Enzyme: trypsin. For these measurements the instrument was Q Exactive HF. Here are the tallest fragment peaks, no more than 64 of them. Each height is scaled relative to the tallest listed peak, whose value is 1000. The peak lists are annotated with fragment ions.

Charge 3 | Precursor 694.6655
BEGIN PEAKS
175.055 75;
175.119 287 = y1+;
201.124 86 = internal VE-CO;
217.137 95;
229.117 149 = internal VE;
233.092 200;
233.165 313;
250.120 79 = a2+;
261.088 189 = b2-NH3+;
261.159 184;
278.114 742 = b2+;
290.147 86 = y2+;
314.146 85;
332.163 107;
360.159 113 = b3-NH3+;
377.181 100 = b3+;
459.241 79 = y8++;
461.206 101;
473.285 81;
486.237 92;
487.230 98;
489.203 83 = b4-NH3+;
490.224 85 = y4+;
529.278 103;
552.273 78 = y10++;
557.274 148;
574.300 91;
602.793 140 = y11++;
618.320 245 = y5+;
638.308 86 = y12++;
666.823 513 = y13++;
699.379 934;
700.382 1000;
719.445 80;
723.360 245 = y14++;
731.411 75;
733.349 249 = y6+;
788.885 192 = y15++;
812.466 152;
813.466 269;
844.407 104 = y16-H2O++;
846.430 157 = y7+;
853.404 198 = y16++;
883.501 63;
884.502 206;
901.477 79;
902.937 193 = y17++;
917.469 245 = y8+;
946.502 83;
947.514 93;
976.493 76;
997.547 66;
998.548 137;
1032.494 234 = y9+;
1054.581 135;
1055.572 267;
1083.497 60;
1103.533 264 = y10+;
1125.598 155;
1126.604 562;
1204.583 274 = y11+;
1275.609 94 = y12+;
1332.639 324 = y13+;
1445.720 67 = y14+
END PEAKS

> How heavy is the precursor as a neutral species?
2080.975 Da, where the mass equals 3 times (m/z − 1.00728).

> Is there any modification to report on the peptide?
None to report.

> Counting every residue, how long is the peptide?
Length: 19 residues.

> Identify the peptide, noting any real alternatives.
YNVEMIGATADAIDKAEDR, probability 0.99

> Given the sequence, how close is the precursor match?
Compared with the calculated m/z (694.6651), the error amounts to +0.5 ppm.

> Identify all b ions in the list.
b2 and b3.

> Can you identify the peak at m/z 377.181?
mz=377.181; ion=b3+; description=the first 3 residues (YNV), charge 1+